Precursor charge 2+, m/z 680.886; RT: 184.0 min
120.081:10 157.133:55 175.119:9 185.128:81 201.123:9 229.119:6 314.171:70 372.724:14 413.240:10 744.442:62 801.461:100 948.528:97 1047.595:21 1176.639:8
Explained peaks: y1 (175.12), y6 (744.44), y6 2+ (372.72), y7 (801.46), y8 (948.53), y9 (1047.60), y10 (1176.64), b2 (185.13), b3 (314.17), b4 (413.24), a2 (157.13), internal EV-CO (201.12), internal EV (229.12), immonium F (120.08)
Best candidate: ALEVFGPPIYVR
Posterior probability: 99%
Modified residues: none
Theoretical neutral mass: 1359.7551 Da
Bonds covered: 6 of 11
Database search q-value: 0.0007
Taxon: Pseudomonas putida
Measured neutral mass: 1359.757 Da
Order not fixed by the main ion series: A1-L2, P7-V11

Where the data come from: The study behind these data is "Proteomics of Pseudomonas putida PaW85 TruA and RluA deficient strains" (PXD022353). In terms of species, the sample is from Pseudomonas putida KT2440. Experimental condition: strain: PaW85 (KT2440 isogenic); material: whole cells; genotype: rluA deletion; medium: M9 glucose + casamino acids; time: mid-log phase. The protease used was trypsin. Mass spectrometer used: LTQ Orbitrap XL.